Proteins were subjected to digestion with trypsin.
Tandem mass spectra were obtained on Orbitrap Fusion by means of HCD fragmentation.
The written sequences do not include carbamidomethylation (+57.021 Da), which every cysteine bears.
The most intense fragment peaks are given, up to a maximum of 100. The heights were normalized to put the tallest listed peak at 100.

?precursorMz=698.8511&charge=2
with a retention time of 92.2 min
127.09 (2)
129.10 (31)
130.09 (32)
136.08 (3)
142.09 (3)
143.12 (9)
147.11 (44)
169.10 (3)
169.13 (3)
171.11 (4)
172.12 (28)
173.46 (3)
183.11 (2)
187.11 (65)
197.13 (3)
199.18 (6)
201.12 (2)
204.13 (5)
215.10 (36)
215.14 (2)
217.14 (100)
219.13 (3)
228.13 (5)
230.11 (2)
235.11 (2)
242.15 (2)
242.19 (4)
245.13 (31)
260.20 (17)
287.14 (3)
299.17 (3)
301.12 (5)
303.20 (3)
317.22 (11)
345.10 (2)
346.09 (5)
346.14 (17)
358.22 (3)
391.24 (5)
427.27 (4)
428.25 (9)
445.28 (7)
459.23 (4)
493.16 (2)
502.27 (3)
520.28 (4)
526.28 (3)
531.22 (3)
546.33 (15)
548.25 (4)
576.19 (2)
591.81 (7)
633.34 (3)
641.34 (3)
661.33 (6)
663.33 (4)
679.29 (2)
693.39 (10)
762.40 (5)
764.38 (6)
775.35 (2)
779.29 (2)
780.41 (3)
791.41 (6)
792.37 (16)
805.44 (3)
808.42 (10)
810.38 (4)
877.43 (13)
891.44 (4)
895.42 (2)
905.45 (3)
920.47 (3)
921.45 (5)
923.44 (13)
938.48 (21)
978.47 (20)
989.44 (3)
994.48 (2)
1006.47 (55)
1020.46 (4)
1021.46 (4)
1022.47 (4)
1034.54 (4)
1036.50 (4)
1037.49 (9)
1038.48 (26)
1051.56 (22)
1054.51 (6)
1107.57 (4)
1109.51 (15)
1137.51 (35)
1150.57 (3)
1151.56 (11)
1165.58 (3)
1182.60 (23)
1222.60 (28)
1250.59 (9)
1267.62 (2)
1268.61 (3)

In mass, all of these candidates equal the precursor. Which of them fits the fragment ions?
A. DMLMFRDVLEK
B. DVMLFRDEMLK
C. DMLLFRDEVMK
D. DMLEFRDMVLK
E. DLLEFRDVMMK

DVMLFRDEMLK, option B.

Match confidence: 0.99
Annotation: {"129.10": "y1-H2O", "130.09": "y1-NH3", "147.11": "y1", "187.11": "a2", "215.10": "b2", "217.14": "int(ML-CO)", "242.19": "y2-H2O", "245.13": "int(ML)", "260.20": "y2", "346.14": "b3", "391.24": "y3", "459.23": "b4", "502.27": "y4-H2O", "520.28": "y4", "526.28": "y8^2", "548.25": "int(FRDE)", "591.81": "y9^2", "641.34": "y10^2", "762.40": "b6", "791.41": "y6", "877.43": "b7", "920.47": "y7-H2O", "921.45": "y7-NH3", "938.48": "y7", "978.47": "a8", "989.44": "b8-NH3", "1006.47": "b8", "1034.54": "y8-NH3", "1051.56": "y8", "1109.51": "a9", "1137.51": "b9", "1165.58": "y9-NH3", "1182.60": "y9", "1222.60": "a10", "1250.59": "b10"}